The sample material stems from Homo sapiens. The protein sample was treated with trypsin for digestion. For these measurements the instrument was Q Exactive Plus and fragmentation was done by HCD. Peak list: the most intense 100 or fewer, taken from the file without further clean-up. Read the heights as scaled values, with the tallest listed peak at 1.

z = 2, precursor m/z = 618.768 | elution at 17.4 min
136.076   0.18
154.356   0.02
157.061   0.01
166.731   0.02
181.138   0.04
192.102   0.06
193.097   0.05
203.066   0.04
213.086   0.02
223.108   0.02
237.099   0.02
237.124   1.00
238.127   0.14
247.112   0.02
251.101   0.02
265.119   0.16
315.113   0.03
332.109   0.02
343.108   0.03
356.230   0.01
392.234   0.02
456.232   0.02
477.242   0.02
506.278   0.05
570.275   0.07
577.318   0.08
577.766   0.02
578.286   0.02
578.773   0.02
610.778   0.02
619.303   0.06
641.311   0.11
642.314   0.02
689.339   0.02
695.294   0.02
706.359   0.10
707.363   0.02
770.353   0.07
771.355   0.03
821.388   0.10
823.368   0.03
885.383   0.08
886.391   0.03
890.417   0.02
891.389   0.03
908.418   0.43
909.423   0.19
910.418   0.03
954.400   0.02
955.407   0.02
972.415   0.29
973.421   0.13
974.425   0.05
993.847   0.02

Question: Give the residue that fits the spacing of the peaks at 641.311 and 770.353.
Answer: The gap comes to 129.042. The residue that fits is glutamate (E), residue mass 129.043.

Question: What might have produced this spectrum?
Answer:
1. TYSDEANQM(ox)R(+6): confident, 99%

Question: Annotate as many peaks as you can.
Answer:
136.076 → immonium Y
181.138 → y1
203.066 → internal SD
223.108 → internal YS-CO
237.124 → a2
238.127 → a2 M+1
251.101 → internal YS
265.119 → b2
332.109 → internal SDE
392.234 → y3-CH4SO
456.232 → y3
506.278 → y4-CH4SO
570.275 → y4
577.318 → y5-CH4SO
641.311 → y5
642.314 → y5 M+1
706.359 → y6-CH4SO
707.363 → y6-CH4SO M+1
770.353 → y6
771.355 → y6 M+1
821.388 → y7-CH4SO
885.383 → y7
886.391 → y7 M+1
908.418 → y8-CH4SO
909.423 → y8-CH4SO M+1
954.400 → y8-H2O
955.407 → y8-H2O M+1
972.415 → y8
973.421 → y8 M+1
974.425 → y8 M+2

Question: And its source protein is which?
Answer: Rab11 family-interacting protein 5 (RAB11FIP5, Q9BXF6), residues 305 to 314.

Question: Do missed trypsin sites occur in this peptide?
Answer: The peptide contains none.

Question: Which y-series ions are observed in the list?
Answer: y1, y3, y4, y5, y6, y7 and y8.